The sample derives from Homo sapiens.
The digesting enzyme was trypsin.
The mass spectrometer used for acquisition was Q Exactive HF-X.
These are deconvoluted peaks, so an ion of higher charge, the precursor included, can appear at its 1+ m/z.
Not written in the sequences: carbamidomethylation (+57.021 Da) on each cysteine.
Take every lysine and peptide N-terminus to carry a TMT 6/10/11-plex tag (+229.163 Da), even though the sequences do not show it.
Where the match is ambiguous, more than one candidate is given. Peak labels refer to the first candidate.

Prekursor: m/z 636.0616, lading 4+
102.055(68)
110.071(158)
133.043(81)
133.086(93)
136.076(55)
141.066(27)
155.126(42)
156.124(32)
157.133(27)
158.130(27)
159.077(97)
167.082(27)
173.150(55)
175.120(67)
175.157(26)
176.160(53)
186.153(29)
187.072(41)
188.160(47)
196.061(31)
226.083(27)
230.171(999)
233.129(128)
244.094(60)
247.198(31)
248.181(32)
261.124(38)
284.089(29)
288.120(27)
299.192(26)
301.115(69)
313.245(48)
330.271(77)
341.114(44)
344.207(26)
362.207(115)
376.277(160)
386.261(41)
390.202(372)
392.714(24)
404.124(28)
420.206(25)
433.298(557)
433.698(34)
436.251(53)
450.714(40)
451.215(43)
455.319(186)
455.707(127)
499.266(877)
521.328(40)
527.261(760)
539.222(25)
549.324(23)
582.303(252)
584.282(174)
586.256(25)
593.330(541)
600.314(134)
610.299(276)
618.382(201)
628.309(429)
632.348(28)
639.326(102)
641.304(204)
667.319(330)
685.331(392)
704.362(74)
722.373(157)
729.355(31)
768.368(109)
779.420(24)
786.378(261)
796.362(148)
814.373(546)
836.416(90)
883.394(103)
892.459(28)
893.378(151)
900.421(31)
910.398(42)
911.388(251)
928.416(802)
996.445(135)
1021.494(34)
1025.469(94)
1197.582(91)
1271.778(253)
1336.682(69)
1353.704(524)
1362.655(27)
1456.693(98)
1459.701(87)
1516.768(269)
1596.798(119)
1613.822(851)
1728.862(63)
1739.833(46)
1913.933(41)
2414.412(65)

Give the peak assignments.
{"imm. E": 102.055, "imm. H": 110.071, "imm. C(cam)": 133.043, "imm. Y": 136.076, "internal TG-H2O": 141.066, "internal TG": 159.077, "internal GE": 187.072, "internal EN-H2O": 226.083, "cleaved tag": 230.171, "internal PY-CO": 233.129, "internal EN": 244.094, "internal PY": 261.124, "internal TGE": 288.120, "internal GEN": 301.115, "a1": 362.207, "y1": 376.277, "b1": 390.202, "internal CNE": 404.124, "y2": 433.298, "b6-H2O++": 455.707, "a2": 499.266, "internal YK": 521.328, "b2": 527.261, "b8-NH3++": 586.256, "y3": 593.330, "a3": 600.314, "b3-H2O": 610.299, "internal PYK": 618.382, "b3": 628.309, "b4-H2O": 667.319, "b4": 685.331, "y4-H2O": 704.362, "y4": 722.373, "a5": 786.378, "b5-H2O": 796.362, "b5": 814.373, "y5": 836.416, "internal PYKCN": 892.459, "a6": 900.421, "b6-H2O": 910.398, "b6-NH3": 911.388, "b6": 928.416, "y6": 996.445, "internal PYKCNE": 1021.494, "b7": 1025.469, "y7-NH3": 1336.682, "y7": 1353.704, "y8": 1516.768, "y9-NH3": 1596.798, "y9": 1613.822, "y12": 1913.933}

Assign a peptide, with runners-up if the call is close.
CHTGENPYKCNECGK
P(correct): 0.99

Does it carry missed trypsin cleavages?
It contains 1, located after K9.

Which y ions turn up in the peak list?
y1, y2, y3, y4, y5, y6, y7, y8, y9 and y12.